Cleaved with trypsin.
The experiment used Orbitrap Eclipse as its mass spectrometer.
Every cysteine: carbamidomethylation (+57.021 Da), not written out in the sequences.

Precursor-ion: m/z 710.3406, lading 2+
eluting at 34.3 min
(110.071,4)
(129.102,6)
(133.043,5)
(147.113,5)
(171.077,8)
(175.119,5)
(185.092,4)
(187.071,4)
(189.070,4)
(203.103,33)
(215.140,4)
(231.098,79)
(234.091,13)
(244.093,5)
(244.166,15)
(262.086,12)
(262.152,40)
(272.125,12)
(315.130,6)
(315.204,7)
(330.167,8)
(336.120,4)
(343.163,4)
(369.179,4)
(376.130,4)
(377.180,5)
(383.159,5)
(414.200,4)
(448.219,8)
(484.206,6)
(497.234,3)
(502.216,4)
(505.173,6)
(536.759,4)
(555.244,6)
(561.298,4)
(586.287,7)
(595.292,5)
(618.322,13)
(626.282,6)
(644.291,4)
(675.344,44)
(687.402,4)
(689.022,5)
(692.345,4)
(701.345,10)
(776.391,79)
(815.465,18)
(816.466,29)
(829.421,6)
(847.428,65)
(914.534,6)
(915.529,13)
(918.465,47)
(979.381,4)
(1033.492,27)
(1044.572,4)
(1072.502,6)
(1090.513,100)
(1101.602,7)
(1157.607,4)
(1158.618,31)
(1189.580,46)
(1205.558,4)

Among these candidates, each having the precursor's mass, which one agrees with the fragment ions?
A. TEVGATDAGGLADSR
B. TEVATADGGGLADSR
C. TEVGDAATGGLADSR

Chosen: C (TEVGDAATGGLADSR). Totals of matched b and y ions: 13 for A, 12 for B and 18 for C.

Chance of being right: 0.99
Ion assignments: y12 1090.513, b2 231.098, y8 776.391, y9 847.428, y10 918.465, y13 1189.580, y7 675.344, y2 262.152, a2 203.103, y11 1033.492, y6 618.322, int(VGD) 272.125, b3 330.167, y4 448.219, y13-H2O++ 586.287, y12-H2O 1072.502, b6-H2O 555.244, y9-H2O 829.421, b7-H2O 626.282, b5-H2O 484.206, int(GDAA) 315.130, int(GDA) 244.093, y3 377.180, y13++ 595.292, y1 175.119, int(VGDA) 343.163, b5 502.216, y12-H2O++ 536.759, y5 561.298, b4-H2O 369.179, b7 644.291, int(DA) 187.071